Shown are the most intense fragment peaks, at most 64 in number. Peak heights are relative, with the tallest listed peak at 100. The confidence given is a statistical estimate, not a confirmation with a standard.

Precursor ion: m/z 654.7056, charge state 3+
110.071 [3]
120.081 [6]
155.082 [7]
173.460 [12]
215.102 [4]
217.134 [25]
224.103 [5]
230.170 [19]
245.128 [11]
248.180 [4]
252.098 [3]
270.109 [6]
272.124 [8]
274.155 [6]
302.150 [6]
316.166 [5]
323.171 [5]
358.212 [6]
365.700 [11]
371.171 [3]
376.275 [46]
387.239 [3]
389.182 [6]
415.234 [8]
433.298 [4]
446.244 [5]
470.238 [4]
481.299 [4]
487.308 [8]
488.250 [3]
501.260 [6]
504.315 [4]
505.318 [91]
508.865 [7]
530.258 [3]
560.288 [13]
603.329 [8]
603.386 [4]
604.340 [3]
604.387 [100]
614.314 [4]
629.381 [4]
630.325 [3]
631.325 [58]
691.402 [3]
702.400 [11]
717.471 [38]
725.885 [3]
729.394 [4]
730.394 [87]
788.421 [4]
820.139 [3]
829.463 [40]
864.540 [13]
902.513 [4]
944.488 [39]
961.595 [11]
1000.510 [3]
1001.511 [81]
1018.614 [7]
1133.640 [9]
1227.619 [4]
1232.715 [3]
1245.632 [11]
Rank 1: (tmt)-SENAVVDGPFLVEK(tmt)
P(correct): 99%
Runners-up: n/a
Molecular formula: C83[13C]8H146N18[15N]2O27
Monoisotopic mass: 1961.0875 Da
Precursor error: +3.8 ppm
Share of listed intensity explained: 85%
Bond coverage: 12 of 13
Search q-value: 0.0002
Protein's organism: Homo sapiens
Residues the ladder does not order: S1-E2
Marked peaks: 376.28 (y1 +K(tmt)); 505.32 (y2 +E); 604.39 (y3 +V); 717.47 (y4 +L); 864.54 (y5 +F); 961.60 (y6 +P); 481.30 (y6^2+); 1018.61 (y7 +G); 1133.64 (y8 +D); 1232.72 (y9 +V); 446.24 (b2 +(tmt)-SE); 560.29 (b3 +N); 631.33 (b4 +A); 730.39 (b5 +V); 829.46 (b6 +V); 944.49 (b7 +D); 1001.51 (b8 +G); 1245.63 (b10 +PF); 487.31 (y2-18); 1227.62 (b10-18); 603.33 (a4); 702.40 (a5); 155.08 (internal GP); 215.10 (internal VD); 217.13 (internal PF-28); 245.13 (internal PF); 270.11 (internal DGP); 272.12 (internal VDG); 302.15 (internal GPF); 358.21 (internal PFL); 415.23 (internal GPFL); 120.08 (imm. F); 230.17 (tag ion)

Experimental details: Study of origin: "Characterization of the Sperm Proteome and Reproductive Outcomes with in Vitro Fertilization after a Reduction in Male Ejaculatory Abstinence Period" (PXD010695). Organism: Homo sapiens. enzyme=trypsin. Spectra from Orbitrap Fusion, fragmentation method HCD.